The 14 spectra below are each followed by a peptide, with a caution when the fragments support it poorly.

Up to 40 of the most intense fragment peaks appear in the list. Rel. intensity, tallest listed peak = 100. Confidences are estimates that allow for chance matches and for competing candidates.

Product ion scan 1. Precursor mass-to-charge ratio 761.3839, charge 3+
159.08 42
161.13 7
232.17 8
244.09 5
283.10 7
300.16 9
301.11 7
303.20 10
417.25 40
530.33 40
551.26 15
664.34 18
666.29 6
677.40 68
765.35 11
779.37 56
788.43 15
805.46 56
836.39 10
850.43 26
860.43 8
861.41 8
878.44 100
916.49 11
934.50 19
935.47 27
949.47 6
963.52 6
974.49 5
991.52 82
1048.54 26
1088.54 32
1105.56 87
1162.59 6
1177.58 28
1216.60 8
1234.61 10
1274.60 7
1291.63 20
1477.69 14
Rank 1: FFHKLM(+15.99)RD(+14.02)EGLVGSDEPFK
Confidence: 0.15
Other contenders: FFHK(+14.02)LM(+15.99)RDEGLVGSDEPFK - 0.10; FFHKLM(+15.99)R(+14.02)DEGLVGSDEPFK - 0.10
Measured neutral mass: 2281.130 Da
Assignments (best match):
mz,ion
878.44,y8
1105.56,b8
991.52,y9
779.37,y7
1088.54,b8-NH3
1177.58,y11
1048.54,y10
1291.63,b10
1234.61,b9
300.16,EGL internal
861.41,y8-NH3
860.43,y8-H2O
1216.60,b9-H2O
1274.60,b10-NH3
974.49,y9-NH3

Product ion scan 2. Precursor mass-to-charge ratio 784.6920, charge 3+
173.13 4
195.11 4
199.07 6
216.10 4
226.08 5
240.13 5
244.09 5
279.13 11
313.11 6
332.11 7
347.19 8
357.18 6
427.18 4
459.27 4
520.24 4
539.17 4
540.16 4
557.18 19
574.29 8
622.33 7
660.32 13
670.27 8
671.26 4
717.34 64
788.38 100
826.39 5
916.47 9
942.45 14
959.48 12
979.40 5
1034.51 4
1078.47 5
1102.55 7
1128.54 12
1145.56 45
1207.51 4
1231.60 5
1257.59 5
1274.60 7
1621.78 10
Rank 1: ENSEDIYAGVEWK(+43.01)AGSPEAEK
Confidence: 0.40
Measured neutral mass: 2351.054 Da
Assignments:
mz,ion
788.38,y8
717.34,y7
1145.56,y10
557.18,b5-H2O
942.45,y9-NH3
660.32,y6
1128.54,y10-NH3
959.48,y9
670.27,b6-H2O
347.19,y3
332.11,SED internal
1274.60,y11
313.11,b3-H2O
979.40,b9
244.09,b2
226.08,b2-H2O
1078.47,b10
427.18,PEAE internal
216.10,a2
1207.51,b11
671.26,b6-NH3

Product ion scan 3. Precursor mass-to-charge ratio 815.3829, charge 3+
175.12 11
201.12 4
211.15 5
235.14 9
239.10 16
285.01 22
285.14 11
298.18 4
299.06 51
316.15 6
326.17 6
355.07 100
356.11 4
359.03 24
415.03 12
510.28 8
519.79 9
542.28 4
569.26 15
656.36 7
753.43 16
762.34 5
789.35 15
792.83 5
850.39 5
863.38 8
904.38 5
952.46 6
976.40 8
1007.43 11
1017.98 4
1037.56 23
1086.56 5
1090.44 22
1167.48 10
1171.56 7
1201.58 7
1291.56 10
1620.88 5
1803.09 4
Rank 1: LPVEPNAM(+15.99)TLATVDADGYPHC(+57.02)R at M+1
Confidence: 0.75
Other contenders: LPVEPN(+0.98)AM(+15.99)TLATVDADGYPHC(+57.02)R - 0.10
Source protein: Pyridoxine/pyridoxamine 5'-phosphate oxidase (pdxH, Q9I4S5) | Position in protein: 43-64 | Measured neutral mass: 2443.127 Da (M+1 peak)
Assignments (best match):
mz,ion
1090.44,y9
789.35,y6
569.26,y4
285.14,y4^2+
175.12,y1
952.46,b9-NH3
211.15,b2
904.38,y7

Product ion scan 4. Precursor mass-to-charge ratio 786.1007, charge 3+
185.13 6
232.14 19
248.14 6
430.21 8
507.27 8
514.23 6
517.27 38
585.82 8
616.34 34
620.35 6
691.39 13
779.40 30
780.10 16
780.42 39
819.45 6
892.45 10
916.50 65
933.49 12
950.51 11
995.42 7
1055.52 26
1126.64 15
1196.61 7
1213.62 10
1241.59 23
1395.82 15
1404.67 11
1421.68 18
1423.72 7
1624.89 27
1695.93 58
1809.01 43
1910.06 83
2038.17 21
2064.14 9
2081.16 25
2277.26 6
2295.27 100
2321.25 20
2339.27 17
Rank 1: QFK(+43.01)TLANDRIPLPQAIFGAGR
Confidence: 0.80
Other contenders: (+43.01)-QFKTLANDRIPLPQAIFGAGR - 0.05
Measured neutral mass: 2355.280 Da
Assignments (best match):
mz,ion
1910.06,y18
916.50,y9
1695.93,y16
1809.01,y17
780.42,precursor-NH3^3+
1624.89,y15
2081.16,y19
232.14,y2
780.10,precursor-H2O^3+
1395.82,y13
1126.64,y11
691.39,y7
2064.14,y19-NH3
430.21,b3-NH3
507.27,y5
819.45,y8
248.14,a2
620.35,y6
185.13,LA internal

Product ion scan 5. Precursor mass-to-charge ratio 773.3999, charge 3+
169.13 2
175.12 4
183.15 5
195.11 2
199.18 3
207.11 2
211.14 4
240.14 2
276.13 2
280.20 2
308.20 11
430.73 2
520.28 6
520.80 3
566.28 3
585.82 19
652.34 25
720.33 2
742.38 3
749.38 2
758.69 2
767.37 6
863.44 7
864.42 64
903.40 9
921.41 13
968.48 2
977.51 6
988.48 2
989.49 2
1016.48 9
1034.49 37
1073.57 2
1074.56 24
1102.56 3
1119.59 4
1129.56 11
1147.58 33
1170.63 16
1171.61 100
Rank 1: EYLGHSSFLLPPLPN(+0.98)TQFTR
Confidence: 0.90
Chemical formula: C108H160N26O31 | Source protein: Arginine deiminase (arcA, P13981) | Position in protein: 146-165 | Measured neutral mass: 2317.178 Da
Assignments:
mz,ion
1171.61,y10
864.42,y7
1034.49,b9
1147.58,b10
652.34,y5
1074.56,y9
921.41,b8
308.20,LPP internal
1129.56,b10-H2O
903.40,b8-H2O
1016.48,b9-H2O
520.28,PPLPN(+0.98) internal
977.51,y8
767.37,y6
183.15,LP-CO internal
211.14,LP internal
1119.59,a10
175.12,y1
276.13,QF internal
195.11,PP internal

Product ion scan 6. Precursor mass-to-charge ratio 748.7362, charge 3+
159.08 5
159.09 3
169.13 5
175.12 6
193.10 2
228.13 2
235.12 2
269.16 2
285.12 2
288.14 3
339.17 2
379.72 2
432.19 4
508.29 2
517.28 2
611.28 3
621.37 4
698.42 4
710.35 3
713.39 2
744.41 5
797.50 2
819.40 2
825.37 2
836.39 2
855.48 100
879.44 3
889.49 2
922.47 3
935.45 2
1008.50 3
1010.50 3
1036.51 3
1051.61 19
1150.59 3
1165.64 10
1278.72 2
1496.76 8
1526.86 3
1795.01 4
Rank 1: GTFGSPK(+43.01)TFINPVPHLSFVR
Confidence: 0.85
Chemical formula: C105H158N28O27 | Source protein: Probable malate:quinone oxidoreductase 2 (mqo2, Q9HVF1) | Position in protein: 103-122 | Measured neutral mass: 2243.187 Da
Assignments:
mz,ion
855.48,y7
1051.61,y9
1165.64,y10
175.12,y1
159.08,b2
1795.01,y15
621.37,y5
432.19,b5-H2O
288.14,b3-H2O
1526.86,y13
228.13,IN internal
269.16,PK(+43.01) internal
819.40,b8
235.12,PH internal
713.39,y12^2+
379.72,y6^2+
517.28,PK(+43.01)TF internal
889.49,y15-NH3^2+
508.29,y4
1278.72,y11

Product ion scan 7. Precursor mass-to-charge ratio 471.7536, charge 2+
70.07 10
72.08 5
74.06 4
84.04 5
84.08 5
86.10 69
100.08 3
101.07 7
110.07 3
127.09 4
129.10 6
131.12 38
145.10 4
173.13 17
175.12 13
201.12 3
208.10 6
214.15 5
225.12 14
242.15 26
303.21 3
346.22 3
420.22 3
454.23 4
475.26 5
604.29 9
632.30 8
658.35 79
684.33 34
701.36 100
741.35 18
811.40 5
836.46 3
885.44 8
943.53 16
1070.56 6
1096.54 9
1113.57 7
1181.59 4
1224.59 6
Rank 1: LQPEEK(+43.01)R
Confidence: 0.90
Chemical formula: C39H67N13O14 | Measured neutral mass: 941.493 Da
Assignments:
mz,ion
701.36,y5
86.10,imm(L/I)
684.33,y5-NH3
242.15,b2
225.12,b2-NH3
175.12,y1
70.07,imm(P)
101.07,imm(Q)
811.40,y6-H2O
475.26,y3
214.15,a2
84.04,imm(E-H2O)
346.22,y2

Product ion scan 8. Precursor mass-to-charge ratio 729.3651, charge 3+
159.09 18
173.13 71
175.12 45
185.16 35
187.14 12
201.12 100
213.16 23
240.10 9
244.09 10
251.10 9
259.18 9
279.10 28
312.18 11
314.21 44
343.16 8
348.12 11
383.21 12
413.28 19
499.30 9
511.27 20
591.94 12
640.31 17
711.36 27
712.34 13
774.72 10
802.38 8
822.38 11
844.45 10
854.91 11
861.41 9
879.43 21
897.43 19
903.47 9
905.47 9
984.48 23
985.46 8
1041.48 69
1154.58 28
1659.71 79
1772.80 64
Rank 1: TVLVLGDM(+15.99)GELGSWAEQAHR at M+1
Confidence: 0.99
Chemical formula: C94H149N27O31S | Measured neutral mass: 2185.073 Da (M+1 peak)
Assignments:
mz,ion
201.12,b2
1659.71,y15
173.13,a2
1041.48,y9
1772.80,y16
175.12,y1
314.21,b3
185.16,VL-CO internal
1154.58,y10
711.36,y6
213.16,VL internal
984.48,y8
879.43,y7-H2O
511.27,y4
897.43,y7
413.28,b4
159.09,imm(W)
640.31,y5
383.21,y3
312.18,y2

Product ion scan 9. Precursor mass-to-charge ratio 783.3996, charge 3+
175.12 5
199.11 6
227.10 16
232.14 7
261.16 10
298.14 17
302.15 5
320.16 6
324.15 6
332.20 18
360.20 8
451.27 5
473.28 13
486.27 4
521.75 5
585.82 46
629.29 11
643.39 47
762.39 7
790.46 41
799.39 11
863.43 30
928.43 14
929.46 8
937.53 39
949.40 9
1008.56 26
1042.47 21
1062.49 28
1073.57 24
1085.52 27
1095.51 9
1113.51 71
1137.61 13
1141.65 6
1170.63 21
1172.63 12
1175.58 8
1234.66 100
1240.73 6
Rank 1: EERVDGLENAPEAFFGLLQGR at M+1
Confidence: 0.90
Chemical formula: C103H159N29O34 | Measured neutral mass: 2347.177 Da (M+1 peak)
Assignments:
mz,ion
1234.66,y11
1113.51,b10
643.39,y6
790.46,y7
937.53,y8
1085.52,a10
1008.56,y9
1042.47,b9
298.14,APE internal
227.10,PE internal
928.43,b8
1137.61,y10
473.28,y4
629.29,b5
799.39,b7
1095.51,b10-H2O
360.20,y3
232.14,y2
199.11,PE-CO internal
175.12,y1
521.75,b9^2+

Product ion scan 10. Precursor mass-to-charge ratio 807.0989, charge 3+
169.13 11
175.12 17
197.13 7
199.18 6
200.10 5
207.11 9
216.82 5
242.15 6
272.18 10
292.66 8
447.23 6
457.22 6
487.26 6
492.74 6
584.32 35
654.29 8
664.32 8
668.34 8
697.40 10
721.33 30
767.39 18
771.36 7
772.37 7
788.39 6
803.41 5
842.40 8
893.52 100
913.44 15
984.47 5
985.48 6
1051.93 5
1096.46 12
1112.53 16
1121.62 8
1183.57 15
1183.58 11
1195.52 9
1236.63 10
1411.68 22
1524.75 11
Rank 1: AGREEDIAAAQALDLPVLPPSGAR at M+2
Confidence: 0.99
Chemical formula: C104H173N31O35 | Source protein: Probable septum site-determining protein MinC (minC, Q9HYZ7) | Position in protein: 90-113 | Measured neutral mass: 2418.275 Da (M+2 peak)
Assignments:
mz,ion
893.52,y9
584.32,y6
1411.68,b14
175.12,y1
1112.53,b11
1183.57,b12
913.44,b9
169.13,PV-CO internal
1524.75,b15
697.40,y7
292.66,y6^2+
842.40,b8
1121.62,y11
771.36,b7
197.13,PV internal
487.26,y5
457.22,b9^2+
985.48,b10 isotope
492.74,b10^2+
200.10,AQ internal
984.47,b10

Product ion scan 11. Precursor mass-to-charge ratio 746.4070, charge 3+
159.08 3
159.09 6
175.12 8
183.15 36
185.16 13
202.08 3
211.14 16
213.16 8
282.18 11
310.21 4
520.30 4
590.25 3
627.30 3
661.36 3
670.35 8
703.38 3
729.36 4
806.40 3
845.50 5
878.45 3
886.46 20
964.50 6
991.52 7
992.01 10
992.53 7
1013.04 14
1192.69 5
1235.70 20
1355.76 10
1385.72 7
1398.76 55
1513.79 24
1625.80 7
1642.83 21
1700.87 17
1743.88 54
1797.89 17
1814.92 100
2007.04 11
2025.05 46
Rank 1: unidentified
Measured neutral mass: 2236.199 Da

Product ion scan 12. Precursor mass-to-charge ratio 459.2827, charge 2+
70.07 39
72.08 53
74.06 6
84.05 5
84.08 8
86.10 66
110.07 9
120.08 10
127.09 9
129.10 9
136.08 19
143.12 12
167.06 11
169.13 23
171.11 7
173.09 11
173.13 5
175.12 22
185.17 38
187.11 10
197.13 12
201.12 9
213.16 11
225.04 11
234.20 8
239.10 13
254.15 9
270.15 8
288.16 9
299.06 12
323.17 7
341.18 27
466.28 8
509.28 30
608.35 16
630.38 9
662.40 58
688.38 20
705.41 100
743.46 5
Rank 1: VLPVYK(+43.01)R
Confidence: 0.90
Chemical formula: C43H72N12O10 | Source protein: Carbamoyl phosphate synthase large chain (carB, P38100) | Position in protein: 522-528 | Measured neutral mass: 916.551 Da
Assignments:
mz,ion
705.41,y5
86.10,imm(L/I)
72.08,imm(V)
70.07,imm(P)
185.17,a2
509.28,y3
169.13,PV-CO internal
175.12,y1
688.38,y5-NH3
136.08,imm(Y)
608.35,y4
197.13,PV internal
213.16,b2

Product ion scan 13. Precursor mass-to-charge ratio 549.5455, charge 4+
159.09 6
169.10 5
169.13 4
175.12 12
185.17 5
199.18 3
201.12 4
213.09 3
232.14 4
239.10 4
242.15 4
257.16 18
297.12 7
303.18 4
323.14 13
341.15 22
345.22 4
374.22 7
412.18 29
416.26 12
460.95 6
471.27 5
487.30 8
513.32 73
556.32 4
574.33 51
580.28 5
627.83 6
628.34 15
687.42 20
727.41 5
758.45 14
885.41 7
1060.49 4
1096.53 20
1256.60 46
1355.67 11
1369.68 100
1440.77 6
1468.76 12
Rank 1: (+57.02)-IPVLHLHGSQDDVVDPALGR
Confidence: 0.35
Measured neutral mass: 2194.153 Da
Assignments:
mz,ion
1369.68,b12
513.32,y5
257.16,y5^2+
628.34,y6
416.26,y4
1468.76,b13
175.12,y1
627.83,b11^2+
1440.77,a13
169.10,PA internal
727.41,y7
345.22,y3
232.14,y2
242.15,ALG internal
213.09,DP internal

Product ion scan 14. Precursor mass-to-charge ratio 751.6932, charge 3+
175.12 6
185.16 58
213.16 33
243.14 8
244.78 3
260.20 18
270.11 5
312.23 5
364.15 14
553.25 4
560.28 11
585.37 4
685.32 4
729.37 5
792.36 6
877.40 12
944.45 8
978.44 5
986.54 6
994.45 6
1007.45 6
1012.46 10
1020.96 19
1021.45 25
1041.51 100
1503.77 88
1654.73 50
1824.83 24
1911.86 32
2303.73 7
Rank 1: VLESAVANAEH(+57.02)NEGADVDDLK
Confidence: 0.10
Other contenders: VLESAVANAEHNEGAD(+57.02)VDDLK - 0.05; VLESAVANAEHNEGADVD(+57.02)DLK - 0.05; VLESAVANAEHNEGADVDD(+57.02)LK - 0.05
Measured neutral mass: 2252.058 Da
Assignments (best match):
mz,ion
185.16,a2
1654.73,y15
213.16,b2
1911.86,y18
1824.83,y17
1020.96,y19^2+
260.20,y2
877.40,y16^2+
1012.46,y19-NH3^2+
243.14,LE internal
792.36,y14^2+

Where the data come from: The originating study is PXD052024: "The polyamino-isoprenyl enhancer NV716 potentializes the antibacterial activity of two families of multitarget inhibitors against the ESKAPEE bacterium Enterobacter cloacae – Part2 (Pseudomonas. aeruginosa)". Origin (species): Pseudomonas aeruginosa BWHPSA046. Digestion: trypsin. Acquisition was done on Q Exactive Plus. The peak lists were processed by MaxQuant, which moves fragments of known charge to their 1+ m/z.